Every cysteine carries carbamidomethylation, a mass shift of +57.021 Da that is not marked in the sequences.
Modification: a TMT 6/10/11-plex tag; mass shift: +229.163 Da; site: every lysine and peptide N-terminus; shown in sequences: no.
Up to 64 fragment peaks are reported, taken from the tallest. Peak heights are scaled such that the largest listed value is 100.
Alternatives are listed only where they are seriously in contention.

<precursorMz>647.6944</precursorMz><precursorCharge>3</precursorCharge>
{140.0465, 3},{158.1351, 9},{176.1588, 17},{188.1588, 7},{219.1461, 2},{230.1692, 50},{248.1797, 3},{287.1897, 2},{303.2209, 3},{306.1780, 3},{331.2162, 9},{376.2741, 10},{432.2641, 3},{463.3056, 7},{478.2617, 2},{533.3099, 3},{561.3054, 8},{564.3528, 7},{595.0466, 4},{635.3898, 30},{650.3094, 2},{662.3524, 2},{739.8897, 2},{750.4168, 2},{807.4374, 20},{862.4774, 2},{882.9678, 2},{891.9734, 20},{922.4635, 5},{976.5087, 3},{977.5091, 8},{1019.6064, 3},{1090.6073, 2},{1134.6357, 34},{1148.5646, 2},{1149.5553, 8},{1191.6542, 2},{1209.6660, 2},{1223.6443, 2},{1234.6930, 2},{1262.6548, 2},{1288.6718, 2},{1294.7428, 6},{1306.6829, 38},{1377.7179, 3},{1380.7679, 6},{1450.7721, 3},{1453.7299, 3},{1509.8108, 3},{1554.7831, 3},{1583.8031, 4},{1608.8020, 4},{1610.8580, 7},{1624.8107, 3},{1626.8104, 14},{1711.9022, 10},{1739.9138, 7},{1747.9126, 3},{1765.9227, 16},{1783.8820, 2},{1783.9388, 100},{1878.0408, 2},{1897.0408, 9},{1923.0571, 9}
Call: TTETKN(deam)GDATSK - 99%
Elemental formula: C73[13C]12H144N17[15N]3O30
Monoisotopic mass: 1940.0671 Da
Explained intensity: 46%
From protein: Uncharacterized protein (NEMVEDRAFT_v1g248893, A7TCV6)
Protein positions: 23-34
Organism: Nematostella vectensis
Observed mass: 1940.061 Da
Order taken from the database: none
Fragment assignments: 230.1692 cleaved tag, 1306.6829 b8, 1134.6357 b6, 635.3898 y4, 807.4374 y6, 376.2741 y1, 331.2162 b1, 561.3054 b3, 463.3056 y2, 1610.8580 y11, 564.3528 y3, 1380.7679 y9, 922.4635 y7, 1019.6064 b5, 1377.7179 b9, 303.2209 a1, 432.2641 b2, 1509.8108 y10, 533.3099 a3, 739.8897 b10(2+), 662.3524 b4, 1191.6542 b7, 750.4168 y5, 1288.6718 b8-H2O

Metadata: Origin (species): Nematostella vectensis. Sample conditions: material: decellularized mesoglea (extracellular matrix). The peptides result from digestion with trypsin. The mass spectrometer used for acquisition was Q Exactive.